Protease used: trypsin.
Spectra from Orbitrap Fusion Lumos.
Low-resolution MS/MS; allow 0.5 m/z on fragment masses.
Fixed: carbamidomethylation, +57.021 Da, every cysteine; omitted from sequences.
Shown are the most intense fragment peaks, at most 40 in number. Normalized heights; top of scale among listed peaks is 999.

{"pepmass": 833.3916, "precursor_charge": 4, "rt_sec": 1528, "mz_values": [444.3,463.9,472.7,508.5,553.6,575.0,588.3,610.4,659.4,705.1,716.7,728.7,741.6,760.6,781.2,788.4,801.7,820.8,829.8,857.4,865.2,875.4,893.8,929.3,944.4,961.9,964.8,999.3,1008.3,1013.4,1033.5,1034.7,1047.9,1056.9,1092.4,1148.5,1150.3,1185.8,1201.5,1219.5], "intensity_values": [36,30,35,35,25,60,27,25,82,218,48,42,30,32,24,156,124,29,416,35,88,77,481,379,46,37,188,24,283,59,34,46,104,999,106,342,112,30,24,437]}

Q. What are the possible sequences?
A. RGDDGSAESSADAPSAAGAPESAGRETTLATPATR
Estimated confidence: secure, 99%
Competing matches: none

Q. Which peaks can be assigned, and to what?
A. y16^2 = 829.8; y17^2 = 865.2; y18^2 = 893.8; y19^2 = 929.3; y20^2 = 964.8; y21^2 = 1008.3; y22^2 = 1056.9; y22^3 = 705.1; y23^2 = 1092.4; b6 = 588.3; b7 = 659.4; b8 = 788.4; b9 = 875.4; b11 = 1033.5; b12 = 1148.5; b12^2 = 575.0; b13 = 1219.5; b13^2 = 610.4; b18^2 = 801.7; b9-H2O = 857.4; b13-H2O = 1201.5

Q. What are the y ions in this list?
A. y16, y17, y18, y19, y20, y21, y22 and y23.

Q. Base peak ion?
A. Peak m/z 1056.9 -> y22^2: the last 22 residues (PSAAGAPESAGRETTLATPATR), charge 2+.

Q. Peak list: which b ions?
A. b6, b7, b8, b9, b11, b12, b13 and b18.

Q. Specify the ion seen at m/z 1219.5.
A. The peak at m/z 1219.5 is assigned to b13, which represents the first 13 residues (RGDDGSAESSADA), charge 1+.